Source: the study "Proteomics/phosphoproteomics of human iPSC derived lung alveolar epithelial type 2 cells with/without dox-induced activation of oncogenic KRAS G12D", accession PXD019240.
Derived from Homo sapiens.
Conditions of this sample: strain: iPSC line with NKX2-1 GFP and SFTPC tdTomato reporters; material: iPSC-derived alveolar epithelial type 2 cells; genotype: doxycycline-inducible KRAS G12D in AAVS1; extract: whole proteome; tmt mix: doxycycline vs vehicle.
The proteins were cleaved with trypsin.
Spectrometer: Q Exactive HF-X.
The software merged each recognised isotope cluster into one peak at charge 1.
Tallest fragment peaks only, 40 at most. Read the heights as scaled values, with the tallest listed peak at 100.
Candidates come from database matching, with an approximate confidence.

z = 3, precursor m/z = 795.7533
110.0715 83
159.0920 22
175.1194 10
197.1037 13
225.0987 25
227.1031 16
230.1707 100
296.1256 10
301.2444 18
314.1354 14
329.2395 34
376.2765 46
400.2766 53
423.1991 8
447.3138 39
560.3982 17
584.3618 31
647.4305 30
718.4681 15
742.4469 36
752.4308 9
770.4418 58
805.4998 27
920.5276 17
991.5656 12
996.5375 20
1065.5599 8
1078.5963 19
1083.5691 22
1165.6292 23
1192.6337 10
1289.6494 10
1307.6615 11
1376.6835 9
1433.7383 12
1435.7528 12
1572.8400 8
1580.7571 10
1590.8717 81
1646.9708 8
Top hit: (+229.16)-VAPSWPESHSSADSASLAK(+229.16)
How sure: 99%
PTMs: a TMT 6/10/11-plex tag on the N-terminus and a TMT 6/10/11-plex tag on K19
Calculated monoisotopic mass: 2384.2378 Da
Precursor mass error: +0.1 ppm
Bond coverage: 16 of 18
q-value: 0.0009
Species: Homo sapiens
Order taken from the database: P3-S4, P6-E7
Annotated peaks:
- immonium H, 110.0715
- immonium W, 159.0920
- int. SH-CO, 197.1037
- int. SH, 225.0987
- int. PE, 227.1031
- whole tag, 230.1707
- int. PES-H2O, 296.1256
- a1, 301.2444
- int. PES, 314.1354
- b1, 329.2395
- y1, 376.2765
- b2, 400.2766
- y2, 447.3138
- y3, 560.3982
- b4, 584.3618
- y4, 647.4305
- y5, 718.4681
- a5, 742.4469
- b5-H2O, 752.4308
- b5, 770.4418
- y6, 805.4998
- y7, 920.5276
- y8, 991.5656
- b7, 996.5375
- b8-H2O, 1065.5599
- y9, 1078.5963
- b8, 1083.5691
- y10, 1165.6292
- b10-H2O, 1289.6494
- b10, 1307.6615
- b11-H2O, 1376.6835
- b13, 1580.7571